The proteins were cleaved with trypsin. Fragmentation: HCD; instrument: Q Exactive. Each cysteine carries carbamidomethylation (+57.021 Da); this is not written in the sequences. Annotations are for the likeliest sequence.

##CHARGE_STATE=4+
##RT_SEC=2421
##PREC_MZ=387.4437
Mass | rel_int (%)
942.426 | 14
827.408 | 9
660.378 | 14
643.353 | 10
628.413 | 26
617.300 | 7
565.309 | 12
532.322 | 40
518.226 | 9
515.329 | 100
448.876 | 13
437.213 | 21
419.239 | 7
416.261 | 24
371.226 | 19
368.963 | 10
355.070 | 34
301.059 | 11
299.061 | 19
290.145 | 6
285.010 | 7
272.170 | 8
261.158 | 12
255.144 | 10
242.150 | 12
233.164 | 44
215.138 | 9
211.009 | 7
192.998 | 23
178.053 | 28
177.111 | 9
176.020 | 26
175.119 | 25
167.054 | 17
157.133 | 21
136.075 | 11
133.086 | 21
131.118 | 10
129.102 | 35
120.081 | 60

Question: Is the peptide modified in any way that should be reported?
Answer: No.

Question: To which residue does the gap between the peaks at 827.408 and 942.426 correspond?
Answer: Spacing 115.018 -> aspartate (D), residue mass 115.027.

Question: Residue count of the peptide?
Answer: It contains 12 residues.

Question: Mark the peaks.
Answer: {"y1 +R": 175.119, "y2 +D": 290.145, "y3 +F": 437.213, "y4 +K": 565.309, "y6 +FD": 827.408, "y7 +D": 942.426, "y9 2+ +YK": 617.300, "a2": 157.133, "F immonium": 120.081, "Y immonium": 136.075}

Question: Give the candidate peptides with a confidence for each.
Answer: ALEYKDFDKFDR - 99%

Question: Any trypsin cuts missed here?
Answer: 2: after K5 and K9.

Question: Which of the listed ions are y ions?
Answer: y1, y2, y3, y4, y6, y7 and y9.

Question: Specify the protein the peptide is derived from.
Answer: Probable 2,3-bisphosphoglycerate-independent phosphoglycerate mutase 2 (PGM2, Q9M9K1), residues 297 to 308 (shared; other genes: 1).

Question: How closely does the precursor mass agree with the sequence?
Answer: Error -0.4 ppm vs. calculated m/z 387.4439.